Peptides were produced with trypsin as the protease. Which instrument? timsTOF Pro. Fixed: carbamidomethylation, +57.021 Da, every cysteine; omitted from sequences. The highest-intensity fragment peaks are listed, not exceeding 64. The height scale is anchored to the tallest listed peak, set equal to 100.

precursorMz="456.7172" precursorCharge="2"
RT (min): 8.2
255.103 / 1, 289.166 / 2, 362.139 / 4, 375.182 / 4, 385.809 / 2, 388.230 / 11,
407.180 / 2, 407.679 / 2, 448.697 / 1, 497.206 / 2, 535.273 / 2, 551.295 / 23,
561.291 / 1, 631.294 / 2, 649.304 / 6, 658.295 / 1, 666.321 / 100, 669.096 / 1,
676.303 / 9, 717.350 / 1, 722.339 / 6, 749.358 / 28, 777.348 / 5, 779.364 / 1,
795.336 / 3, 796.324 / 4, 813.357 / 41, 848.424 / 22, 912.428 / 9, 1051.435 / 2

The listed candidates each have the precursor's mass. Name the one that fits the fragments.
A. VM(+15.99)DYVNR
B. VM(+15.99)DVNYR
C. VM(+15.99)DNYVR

A, that is, VM(+15.99)DYVNR. Matched b and y ion counts: 7 for A, 5 for B and 5 for C.

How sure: 0.99
What each peak is: 289.166 = y2, 388.230 = y3, 551.295 = y4, 666.321 = y5, 813.357 = y6, 407.180 = y6(2+), 362.139 = b3, 749.358 = y6-CH4SO, 796.324 = y6-NH3, 375.182 = y6-CH4SO(2+), 912.428 = precursor